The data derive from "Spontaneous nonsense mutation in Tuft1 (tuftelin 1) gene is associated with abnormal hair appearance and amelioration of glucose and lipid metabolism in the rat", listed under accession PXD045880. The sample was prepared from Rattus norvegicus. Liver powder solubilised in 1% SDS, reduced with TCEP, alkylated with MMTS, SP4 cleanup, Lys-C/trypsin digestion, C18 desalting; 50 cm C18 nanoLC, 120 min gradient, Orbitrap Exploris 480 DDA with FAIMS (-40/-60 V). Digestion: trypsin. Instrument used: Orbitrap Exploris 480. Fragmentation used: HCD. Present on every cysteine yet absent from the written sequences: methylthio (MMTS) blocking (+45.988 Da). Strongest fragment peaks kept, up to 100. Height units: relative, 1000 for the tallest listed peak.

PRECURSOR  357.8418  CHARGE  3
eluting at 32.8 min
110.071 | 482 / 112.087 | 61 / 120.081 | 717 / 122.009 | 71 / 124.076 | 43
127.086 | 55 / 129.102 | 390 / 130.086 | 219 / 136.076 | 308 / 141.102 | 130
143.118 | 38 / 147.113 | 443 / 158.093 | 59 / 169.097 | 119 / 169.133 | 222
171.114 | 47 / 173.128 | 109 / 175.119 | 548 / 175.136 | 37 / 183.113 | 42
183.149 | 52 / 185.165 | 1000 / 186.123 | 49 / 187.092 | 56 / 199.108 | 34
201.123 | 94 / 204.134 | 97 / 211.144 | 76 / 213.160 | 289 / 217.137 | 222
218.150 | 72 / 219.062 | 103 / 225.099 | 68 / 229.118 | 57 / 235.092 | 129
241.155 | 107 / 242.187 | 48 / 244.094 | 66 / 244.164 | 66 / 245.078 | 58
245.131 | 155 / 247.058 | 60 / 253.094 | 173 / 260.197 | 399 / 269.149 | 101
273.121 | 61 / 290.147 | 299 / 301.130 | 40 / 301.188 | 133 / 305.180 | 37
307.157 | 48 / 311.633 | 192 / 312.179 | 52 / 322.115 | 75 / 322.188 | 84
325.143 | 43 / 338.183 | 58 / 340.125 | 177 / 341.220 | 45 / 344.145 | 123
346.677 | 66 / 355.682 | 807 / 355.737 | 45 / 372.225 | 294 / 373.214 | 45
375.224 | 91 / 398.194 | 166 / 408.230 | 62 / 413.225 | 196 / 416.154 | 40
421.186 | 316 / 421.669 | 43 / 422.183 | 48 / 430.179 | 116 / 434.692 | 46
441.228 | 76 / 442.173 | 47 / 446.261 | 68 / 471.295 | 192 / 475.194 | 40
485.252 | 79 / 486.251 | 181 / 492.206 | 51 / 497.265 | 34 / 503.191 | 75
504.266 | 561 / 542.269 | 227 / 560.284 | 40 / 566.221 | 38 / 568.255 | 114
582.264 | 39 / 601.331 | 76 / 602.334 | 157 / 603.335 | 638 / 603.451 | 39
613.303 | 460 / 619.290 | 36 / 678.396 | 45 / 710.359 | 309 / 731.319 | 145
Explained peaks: 175.119 y_1, 312.179 y_2, 413.225 y_3, 542.269 y_4, 613.303 y_5, 307.157 y_5++, 710.359 y_6, 355.682 y_6++, 430.179 y_7++, 213.160 b_2, 158.093 y_1-NH3, 346.677 y_6-H2O++, 421.669 y_7-NH3++, 344.145 b_3-H2O, 185.165 a_2, 110.071 immonium H, 112.087 immonium R-NH3
Candidate sequences:
* VLCPAETHR | high
Molecular formula: C44H74N14O13S2; Mass error: +3.2 ppm; Intensity explained: 32%; Backbone bonds with an ion: 7 of 8; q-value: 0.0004; Protein's organism: Rattus norvegicus
Another precursor seems to contribute: SDHYFMDR [z=3] - 290.147 y_2, 340.125 b_3, 421.186 y_3, 503.191 b_4, 568.255 y_4, 731.319 y_5